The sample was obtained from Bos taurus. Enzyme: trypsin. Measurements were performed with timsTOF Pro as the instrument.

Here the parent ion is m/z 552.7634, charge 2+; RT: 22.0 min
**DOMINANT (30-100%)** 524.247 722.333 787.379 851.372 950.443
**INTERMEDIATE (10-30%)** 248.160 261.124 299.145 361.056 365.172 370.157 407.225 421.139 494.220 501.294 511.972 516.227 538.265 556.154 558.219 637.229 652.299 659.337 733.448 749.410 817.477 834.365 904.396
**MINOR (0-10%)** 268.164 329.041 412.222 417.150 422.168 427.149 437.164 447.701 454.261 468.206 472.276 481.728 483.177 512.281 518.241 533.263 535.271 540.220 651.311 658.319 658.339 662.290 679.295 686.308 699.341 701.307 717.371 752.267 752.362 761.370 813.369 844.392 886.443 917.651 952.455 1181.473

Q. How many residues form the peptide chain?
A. The peptide has 10 residues.

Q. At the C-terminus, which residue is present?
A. It is lysine (K).

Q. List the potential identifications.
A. GPVEADELM[Oxidation]K (99%)

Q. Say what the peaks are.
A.
y3	407.23
y5	651.31
y6	722.33
y7	851.37
y8	950.44
y9^2	524.25
y4-CH4SO	472.28
y7-CH4SO	787.38
y7-NH3	834.37
y8-CH4SO	886.44
b4-H2O	365.17